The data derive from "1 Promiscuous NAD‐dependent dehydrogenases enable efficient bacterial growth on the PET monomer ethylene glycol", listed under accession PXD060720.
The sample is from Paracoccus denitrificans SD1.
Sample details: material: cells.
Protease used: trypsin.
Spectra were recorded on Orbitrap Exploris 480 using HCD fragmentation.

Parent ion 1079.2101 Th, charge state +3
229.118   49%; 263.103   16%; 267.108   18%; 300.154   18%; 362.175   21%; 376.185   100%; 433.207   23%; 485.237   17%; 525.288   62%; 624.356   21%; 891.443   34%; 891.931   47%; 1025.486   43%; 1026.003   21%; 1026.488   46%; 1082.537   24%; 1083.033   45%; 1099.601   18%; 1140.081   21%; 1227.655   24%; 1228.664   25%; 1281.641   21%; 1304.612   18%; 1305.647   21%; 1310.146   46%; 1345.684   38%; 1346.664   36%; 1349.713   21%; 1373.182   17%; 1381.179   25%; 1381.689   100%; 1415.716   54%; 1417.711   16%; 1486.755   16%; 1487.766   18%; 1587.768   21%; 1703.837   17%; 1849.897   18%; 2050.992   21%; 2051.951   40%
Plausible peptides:
* LDFVAAGGDILLSNFDTAGMGATNLFVHNVR | 99%
Chemical formula: C144H223N39O44S; Calculated monoisotopic mass: 3234.6132 Da; Precursor error: -1.5 ppm; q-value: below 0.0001; Stretches of unproven order: L1-D2, G8-L11, S13-N14, F15-T17, G19-M20, G21-A22, T23-F26, H28-R31
Explained peaks:
525.288,y4
624.356,y5
1099.601,y9
1227.655,y11
1415.716,y13
1486.755,y14
1849.897,y17
2050.992,y19
1082.537,y20++
1281.641,y24++
1310.146,y25++
1381.179,y27++
229.118,b2
376.185,b3
263.103,int. DF
433.207,int. DFVA
1083.033,y20++ isotope
1228.664,y11 isotope
1487.766,y14 isotope